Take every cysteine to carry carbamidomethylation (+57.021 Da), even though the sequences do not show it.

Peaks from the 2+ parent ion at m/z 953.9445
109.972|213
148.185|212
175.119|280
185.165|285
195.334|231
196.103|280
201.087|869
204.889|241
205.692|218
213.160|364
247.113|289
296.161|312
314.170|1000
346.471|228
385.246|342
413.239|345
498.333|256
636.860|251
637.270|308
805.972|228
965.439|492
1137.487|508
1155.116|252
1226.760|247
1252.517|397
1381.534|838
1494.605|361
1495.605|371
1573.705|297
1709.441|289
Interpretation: EAIVLEDGDSGALSEMDR (99%)
PTMs: none
Chemical formula: C77H127N21O33S
Error: +6.2 ppm
Bond coverage: 9 of 17
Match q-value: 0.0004
Neutral mass: 1905.874 Da
What each peak is:
175.119  y(1)+
185.165  IV-CO internal
201.087  b(2)+
213.160  IV internal
296.161  b(3)-H2O+
314.170  b(3)+
385.246  a(4)+
413.239  b(4)+
637.270  y(5)+
965.439  y(9)+
1137.487  y(11)+
1252.517  y(12)+
1381.534  y(13)+

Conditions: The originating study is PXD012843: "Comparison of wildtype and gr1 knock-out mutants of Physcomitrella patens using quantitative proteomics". The sample derives from Physcomitrium patens. The sample: material: protonema; treatment: high light; time: 1 h; mixed genotypes: wild type background (plastid roGFP2 sensor line) and gr1 knockout. The digest was prepared with trypsin. Fragmentation by HCD; spectra measured on Q Exactive.